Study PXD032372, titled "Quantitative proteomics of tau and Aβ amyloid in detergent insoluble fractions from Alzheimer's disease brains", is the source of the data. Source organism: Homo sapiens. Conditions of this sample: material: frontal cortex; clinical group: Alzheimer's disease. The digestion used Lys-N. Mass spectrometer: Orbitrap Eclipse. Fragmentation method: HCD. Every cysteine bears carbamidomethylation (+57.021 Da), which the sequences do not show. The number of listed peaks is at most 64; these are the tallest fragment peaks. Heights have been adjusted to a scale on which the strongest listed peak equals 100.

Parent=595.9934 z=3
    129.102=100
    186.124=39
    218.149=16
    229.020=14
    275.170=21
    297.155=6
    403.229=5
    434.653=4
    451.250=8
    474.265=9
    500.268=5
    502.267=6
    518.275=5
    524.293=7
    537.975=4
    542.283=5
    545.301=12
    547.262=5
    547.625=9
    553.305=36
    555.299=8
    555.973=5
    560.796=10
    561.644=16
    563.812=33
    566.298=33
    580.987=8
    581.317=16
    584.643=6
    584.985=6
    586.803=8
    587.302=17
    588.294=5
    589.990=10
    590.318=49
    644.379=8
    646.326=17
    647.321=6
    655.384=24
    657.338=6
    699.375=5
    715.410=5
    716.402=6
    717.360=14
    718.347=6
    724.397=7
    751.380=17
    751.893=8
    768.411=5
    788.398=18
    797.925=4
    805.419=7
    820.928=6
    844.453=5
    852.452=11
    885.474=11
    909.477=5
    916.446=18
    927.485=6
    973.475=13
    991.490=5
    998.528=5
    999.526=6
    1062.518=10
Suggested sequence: KRALADTENLRQRSQ
Confidence in the match: 90%
Runners-up: none found
PTMs: none | Precursor error: -1.2 ppm | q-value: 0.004 | Taxon: Homo sapiens | Order not fixed by the main ion series: K1-R2, A3-D6, T7-E8, L10-R11, Q12-Q15
What each peak is:
- 451.250: y7++
- 500.268: b9++
- 518.275: y4
- 566.298: y9++
- 589.990: parent-H2O+++
- 590.318: parent-NH3+++
- 655.384: b6
- 657.338: y5-NH3
- 751.380: y13++
- 768.411: b13-NH3++
- 820.928: y14-NH3++
- 885.474: b8
- 999.526: b9
Probably mixed in: KAM(+15.99)EAVAAQGKA, 2+, precursor 595.81. Ions: y2 218.149, y3 275.170, y4 403.229, y5 474.265, y6 545.301, b6 646.326, y8 715.410, b7 717.360, b8 788.398, y9 844.453, b10 973.475, y10 991.490, y11 1062.518